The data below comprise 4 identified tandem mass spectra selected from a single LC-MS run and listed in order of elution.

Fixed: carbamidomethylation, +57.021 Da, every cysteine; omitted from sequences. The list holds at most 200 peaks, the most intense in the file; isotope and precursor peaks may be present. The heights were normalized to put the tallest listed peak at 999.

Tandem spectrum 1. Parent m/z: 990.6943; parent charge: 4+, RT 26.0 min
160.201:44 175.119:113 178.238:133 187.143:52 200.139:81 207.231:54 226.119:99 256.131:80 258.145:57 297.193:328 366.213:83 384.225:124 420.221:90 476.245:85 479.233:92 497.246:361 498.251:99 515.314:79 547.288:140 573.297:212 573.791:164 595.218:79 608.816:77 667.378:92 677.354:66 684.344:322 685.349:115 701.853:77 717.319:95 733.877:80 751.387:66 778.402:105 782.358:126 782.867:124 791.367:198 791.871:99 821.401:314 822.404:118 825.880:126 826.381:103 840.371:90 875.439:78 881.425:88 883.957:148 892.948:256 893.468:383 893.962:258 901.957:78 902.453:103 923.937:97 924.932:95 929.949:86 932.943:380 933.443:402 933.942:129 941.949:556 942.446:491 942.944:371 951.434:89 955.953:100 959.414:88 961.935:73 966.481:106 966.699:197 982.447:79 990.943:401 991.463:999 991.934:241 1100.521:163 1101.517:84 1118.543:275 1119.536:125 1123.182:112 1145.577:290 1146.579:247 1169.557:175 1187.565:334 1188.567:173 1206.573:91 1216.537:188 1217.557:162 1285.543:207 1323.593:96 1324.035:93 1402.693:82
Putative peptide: ERQT[+79.9663]PERPTEEPGPQEEEGETAGEAPQVHHAATER (fairly high, 90%)
Precursor error: +3.2 ppm; Intensity explained: 22%; Species: Mus musculus
Interpreted peaks: 175.119 is y1, 476.245 is y4, 547.288 is y5, 684.344 is y6, 821.401 is y7, 1145.577 is y10, 573.297 is y10 2+, 608.816 is y11 2+, 1402.693 is y13, 701.853 is y13 2+, 595.218 is b4, 717.319 is b11 2+, 902.453 is y8-H2O, 497.246 is b4-H3PO4, 959.414 is b7-H2O, 1206.573 is b10-H3PO4, 1323.593 is b24-H3PO4 2+, 498.251 is b4-H3PO4 iso1, 685.349 is y6 iso1, 822.404 is y7 iso1, 1146.579 is y10 iso1

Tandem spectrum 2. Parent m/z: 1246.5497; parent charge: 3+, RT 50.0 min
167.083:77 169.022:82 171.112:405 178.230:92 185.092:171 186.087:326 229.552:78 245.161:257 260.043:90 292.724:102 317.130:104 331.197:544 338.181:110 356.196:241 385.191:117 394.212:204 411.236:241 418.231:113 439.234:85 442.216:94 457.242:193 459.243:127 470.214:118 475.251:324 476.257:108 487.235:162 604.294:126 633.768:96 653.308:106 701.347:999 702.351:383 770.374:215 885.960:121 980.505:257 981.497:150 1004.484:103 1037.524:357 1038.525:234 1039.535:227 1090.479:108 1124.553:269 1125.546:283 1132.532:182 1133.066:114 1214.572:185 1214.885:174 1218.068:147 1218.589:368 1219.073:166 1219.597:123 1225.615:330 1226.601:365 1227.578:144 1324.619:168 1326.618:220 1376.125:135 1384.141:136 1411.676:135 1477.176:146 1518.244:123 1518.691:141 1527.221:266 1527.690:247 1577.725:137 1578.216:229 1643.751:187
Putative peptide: GLGQMTTNADTDGDSYKDKTESVTSGPLS[+79.9663]PEGSPSK (fairly high, 90%)
Precursor error: -0.7 ppm; Intensity explained: 52%; Species: Mus musculus
Interpreted peaks: 331.197 is y3, 418.231 is y4, 475.251 is y5, 604.294 is y6, 701.347 is y7, 171.112 is b2, 356.196 is b4, 487.235 is b5, 1090.479 is b11, 457.242 is y5-H2O, 770.374 is y8-H3PO4, 980.505 is y10-H3PO4, 1037.524 is y11-H3PO4, 1124.553 is y12-H3PO4, 1225.615 is y13-H3PO4, 1218.068 is y24-H3PO4 2+, 338.181 is b4-H2O, 470.214 is b5-NH3, 1518.691 is b30-H3PO4 2+, 167.083 is internal-SP-H2O, 185.092 is internal-SP, 186.087 is internal-GQ, 317.130 is internal-GQM, 476.257 is y5 iso1, 702.351 is y7 iso1, 1038.525 is y11-H3PO4 iso1, 1039.535 is y11-H3PO4 iso2

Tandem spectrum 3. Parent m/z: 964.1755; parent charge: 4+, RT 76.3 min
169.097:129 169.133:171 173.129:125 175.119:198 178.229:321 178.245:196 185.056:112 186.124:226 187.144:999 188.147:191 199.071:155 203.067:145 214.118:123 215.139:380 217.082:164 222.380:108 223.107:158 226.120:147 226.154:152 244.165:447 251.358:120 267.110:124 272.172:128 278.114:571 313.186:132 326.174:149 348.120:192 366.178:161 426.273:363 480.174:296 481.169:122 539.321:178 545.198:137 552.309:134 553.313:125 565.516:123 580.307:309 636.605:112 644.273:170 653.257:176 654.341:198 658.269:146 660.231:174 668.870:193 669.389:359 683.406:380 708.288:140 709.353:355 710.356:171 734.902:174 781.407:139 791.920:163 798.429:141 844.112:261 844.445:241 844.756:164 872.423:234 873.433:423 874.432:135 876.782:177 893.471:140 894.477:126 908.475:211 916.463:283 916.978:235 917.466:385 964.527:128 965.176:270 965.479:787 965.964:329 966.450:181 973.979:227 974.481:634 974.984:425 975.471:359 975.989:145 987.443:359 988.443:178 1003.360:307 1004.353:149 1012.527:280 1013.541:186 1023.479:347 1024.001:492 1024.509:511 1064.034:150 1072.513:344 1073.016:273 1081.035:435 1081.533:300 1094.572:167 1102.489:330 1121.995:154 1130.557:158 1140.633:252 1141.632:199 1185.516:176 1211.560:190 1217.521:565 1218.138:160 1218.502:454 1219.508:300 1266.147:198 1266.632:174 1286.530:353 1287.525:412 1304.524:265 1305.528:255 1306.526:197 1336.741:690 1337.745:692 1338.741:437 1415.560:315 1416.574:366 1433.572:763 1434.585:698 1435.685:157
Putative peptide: TLLDHEYDDDSEYNVDSYNMPVKDVDKELS[+79.9663]PK (high, 99%)
Precursor error: +3.3 ppm; Intensity explained: 42%; Species: Mus musculus
Interpreted peaks: 244.165 is y2, 1072.513 is y18 2+, 215.139 is b2, 580.307 is b5, 709.353 is b6, 872.423 is b7, 987.443 is b8, 1304.524 is b11, 1433.572 is b12, 226.154 is y2-H2O, 313.186 is y3-H3PO4, 426.273 is y4-H3PO4, 683.406 is y6-H3PO4, 798.429 is y7-H3PO4, 1012.527 is y9-H3PO4, 1140.633 is y10-H3PO4, 1336.741 is y12-H3PO4, 668.870 is y12-H3PO4 2+, 916.463 is y16-H3PO4 2+, 973.979 is y17-H3PO4 2+, 1286.530 is b11-H2O, 1415.560 is b12-H2O, 708.288 is b12-H2O 2+, 187.144 is a2, 366.178 is internal-LDH, 480.174 is internal-DSYN, 539.321 is internal-PVKDV, 545.198 is internal-DHEY, 188.147 is a2 iso1, 710.356 is b6 iso1, 988.443 is b8 iso1, 1073.016 is y18 2+ iso1, 1141.632 is y10-H3PO4 iso1, 1287.525 is b11-H2O iso1, 1305.528 is b11 iso1, 1306.526 is b11 iso2, 1337.745 is y12-H3PO4 iso1, 1338.741 is y12-H3PO4 iso2, 1416.574 is b12-H2O iso1, 1434.585 is b12 iso1

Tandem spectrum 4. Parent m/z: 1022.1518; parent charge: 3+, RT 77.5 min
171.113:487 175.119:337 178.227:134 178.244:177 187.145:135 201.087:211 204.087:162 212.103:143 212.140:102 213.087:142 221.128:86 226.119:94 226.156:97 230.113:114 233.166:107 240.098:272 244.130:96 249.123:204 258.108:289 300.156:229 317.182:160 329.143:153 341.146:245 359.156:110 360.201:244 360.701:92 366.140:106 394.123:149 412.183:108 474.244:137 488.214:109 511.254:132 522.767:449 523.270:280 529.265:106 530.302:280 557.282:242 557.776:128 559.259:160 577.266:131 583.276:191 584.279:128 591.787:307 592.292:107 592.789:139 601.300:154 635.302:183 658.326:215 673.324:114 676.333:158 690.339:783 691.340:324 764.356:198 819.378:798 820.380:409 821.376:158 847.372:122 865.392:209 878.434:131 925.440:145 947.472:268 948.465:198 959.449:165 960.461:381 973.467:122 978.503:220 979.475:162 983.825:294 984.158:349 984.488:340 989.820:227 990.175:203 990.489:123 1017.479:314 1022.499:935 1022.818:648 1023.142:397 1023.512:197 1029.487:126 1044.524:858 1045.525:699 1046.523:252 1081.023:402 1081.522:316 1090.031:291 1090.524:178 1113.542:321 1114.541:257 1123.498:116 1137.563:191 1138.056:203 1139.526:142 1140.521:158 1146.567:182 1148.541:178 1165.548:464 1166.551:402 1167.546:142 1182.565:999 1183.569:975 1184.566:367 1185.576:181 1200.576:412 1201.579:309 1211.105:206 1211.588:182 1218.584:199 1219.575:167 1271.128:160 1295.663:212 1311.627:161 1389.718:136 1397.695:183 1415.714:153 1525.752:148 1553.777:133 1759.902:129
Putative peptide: VAEQTFIKDDYLETLSS[+79.9663]PKECGLGQR (high, 98%)
Precursor error: +2.5 ppm; Intensity explained: 34%; Species: Mus musculus
Interpreted peaks: 175.119 is y1, 360.201 is y3, 530.302 is y5, 690.339 is y6, 819.378 is y7, 947.472 is y8, 474.244 is y8 2+, 1044.524 is y9, 522.767 is y9 2+, 959.449 is y16 2+, 171.113 is b2, 300.156 is b3, 529.265 is b5, 676.333 is b6, 1113.542 is y10-H3PO4, 557.282 is y10-H3PO4 2+, 1200.576 is y11-H3PO4, 511.254 is b5-H2O, 658.326 is b6-H2O, 329.143 is internal-AEQ, 341.146 is internal-EQT-H2O, 359.156 is internal-EQT, 394.123 is internal-DDY, 523.270 is y9 2+ iso1, 691.340 is y6 iso1, 820.380 is y7 iso1, 821.376 is y7 iso2, 1045.525 is y9 iso1, 1046.523 is y9 iso2, 1114.541 is y10-H3PO4 iso1, 1201.579 is y11-H3PO4 iso1

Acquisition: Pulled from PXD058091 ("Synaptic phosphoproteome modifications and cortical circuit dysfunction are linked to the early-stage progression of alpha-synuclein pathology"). Material from Mus musculus was analysed. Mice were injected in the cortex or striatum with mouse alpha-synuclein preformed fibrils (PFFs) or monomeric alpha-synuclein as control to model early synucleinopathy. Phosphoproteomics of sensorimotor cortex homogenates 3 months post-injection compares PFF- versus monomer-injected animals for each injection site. The sample: strain: C57; material: sensorimotor cortex homogenate; treatment: monomeric alpha-synuclein (control); time: 3 months post-injection; extract: phosphopeptide enrichment (PolyMAC). Peptides were generated by digestion with trypsin. Acquisition details: instrument Orbitrap Fusion Lumos, fragmentation HCD.